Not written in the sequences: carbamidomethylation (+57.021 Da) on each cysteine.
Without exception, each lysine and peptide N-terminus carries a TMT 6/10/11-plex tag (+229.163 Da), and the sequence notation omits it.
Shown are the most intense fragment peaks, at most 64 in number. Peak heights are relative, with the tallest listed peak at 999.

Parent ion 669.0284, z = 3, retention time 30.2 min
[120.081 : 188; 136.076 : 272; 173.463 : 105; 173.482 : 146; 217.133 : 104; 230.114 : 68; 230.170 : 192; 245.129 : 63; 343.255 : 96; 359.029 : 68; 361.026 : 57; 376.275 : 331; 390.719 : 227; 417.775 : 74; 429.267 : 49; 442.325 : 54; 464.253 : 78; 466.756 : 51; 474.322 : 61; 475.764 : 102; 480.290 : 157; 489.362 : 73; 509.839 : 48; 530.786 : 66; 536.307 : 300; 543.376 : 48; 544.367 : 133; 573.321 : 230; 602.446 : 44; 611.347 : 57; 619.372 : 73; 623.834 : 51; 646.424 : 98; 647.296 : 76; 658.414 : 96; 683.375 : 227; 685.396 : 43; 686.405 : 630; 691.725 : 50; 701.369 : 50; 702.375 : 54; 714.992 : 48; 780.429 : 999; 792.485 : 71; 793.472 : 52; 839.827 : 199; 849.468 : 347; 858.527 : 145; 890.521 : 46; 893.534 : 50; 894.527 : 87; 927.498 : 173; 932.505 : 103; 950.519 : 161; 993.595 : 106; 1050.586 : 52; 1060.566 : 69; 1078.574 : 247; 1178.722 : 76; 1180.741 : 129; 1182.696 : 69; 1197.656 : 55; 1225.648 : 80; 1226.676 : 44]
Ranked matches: {"AQSGLYTQFPFCK": "99%"}
Modifications: only the fixed ones; Monoisotopic mass: 2004.0545 Da; Mass error: +4.4 ppm; Intensity explained: 64%; Backbone bonds with an ion: 10 of 12; Protein's organism: Chlamydomonas reinhardtii; Precursor neutral mass: 2004.063 Da; Order not shown by the fragments: A1-Q2, S3-G4
Annotated peaks: 120.081 = immonium F; 136.076 = immonium Y; 217.133 = int(FP-CO); 230.114 = int(TQ); 230.170 = intact tag; 245.129 = int(FP); 376.275 = y1; 390.719 = y4 2+; 429.267 = b2; 464.253 = y5 2+; 536.307 = y2; 573.321 = b4; 658.414 = a5; 683.375 = y3; 686.405 = b5; 780.429 = y4; 849.468 = b6; 927.498 = y5; 932.505 = b7-H2O; 950.519 = b7; 1050.586 = a8; 1060.566 = b8-H2O; 1078.574 = b8; 1197.656 = a9; 1225.648 = b9

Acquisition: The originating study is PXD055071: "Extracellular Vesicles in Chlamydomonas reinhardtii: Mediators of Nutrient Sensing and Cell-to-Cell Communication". Species of origin: Chlamydomonas reinhardtii. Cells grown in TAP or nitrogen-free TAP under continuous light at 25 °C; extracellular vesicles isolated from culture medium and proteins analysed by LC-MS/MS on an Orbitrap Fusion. The digesting enzyme was trypsin. The fragmentation method was HCD, and the measurements were made on Orbitrap Fusion.